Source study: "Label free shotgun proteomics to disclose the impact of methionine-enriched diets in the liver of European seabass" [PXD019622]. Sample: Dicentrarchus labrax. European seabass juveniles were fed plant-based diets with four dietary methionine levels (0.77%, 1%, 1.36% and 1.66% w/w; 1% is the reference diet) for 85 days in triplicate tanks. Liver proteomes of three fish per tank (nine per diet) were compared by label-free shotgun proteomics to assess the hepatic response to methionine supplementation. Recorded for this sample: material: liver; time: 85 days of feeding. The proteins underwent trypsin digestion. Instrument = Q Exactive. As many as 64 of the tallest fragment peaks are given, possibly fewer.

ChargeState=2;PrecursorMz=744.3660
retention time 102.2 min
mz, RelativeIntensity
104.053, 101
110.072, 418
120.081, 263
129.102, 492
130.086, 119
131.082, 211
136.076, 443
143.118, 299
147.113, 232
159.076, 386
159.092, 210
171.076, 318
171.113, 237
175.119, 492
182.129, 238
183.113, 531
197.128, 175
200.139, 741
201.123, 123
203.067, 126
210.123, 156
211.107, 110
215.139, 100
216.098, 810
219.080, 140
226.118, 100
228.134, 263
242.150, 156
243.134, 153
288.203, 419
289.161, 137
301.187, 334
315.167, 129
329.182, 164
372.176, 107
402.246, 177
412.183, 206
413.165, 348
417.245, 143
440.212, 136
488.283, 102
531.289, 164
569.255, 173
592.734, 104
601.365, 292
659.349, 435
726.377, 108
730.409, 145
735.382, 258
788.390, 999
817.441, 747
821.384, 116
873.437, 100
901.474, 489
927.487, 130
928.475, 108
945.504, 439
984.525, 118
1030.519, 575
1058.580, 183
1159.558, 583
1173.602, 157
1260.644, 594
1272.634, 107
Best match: SAGLEEIEQELNR
Estimated probability: 90%
Monoisotopic mass: 1486.7264 Da
Mass error: -6.0 ppm
Cleavages seen: 11 of 12
Protein's organism: Dicentrarchus labrax
Measured neutral mass: 1486.717 Da
Residues whose order the peaks leave open: S1-A2
Fragment ions: 788.39 = y6, 216.10 = b3, 1159.56 = y9, 1030.52 = y8, 175.12 = y1, 901.47 = y7, 659.35 = y5, 159.08 = b2, 301.19 = a4, 131.08 = a2, 402.25 = y3, 569.26 = b6-18, 329.18 = b4, 531.29 = y4, 242.15 = int(AGL), 289.16 = y2, 440.21 = b5-18, 372.18 = int(LEE), 1272.63 = y10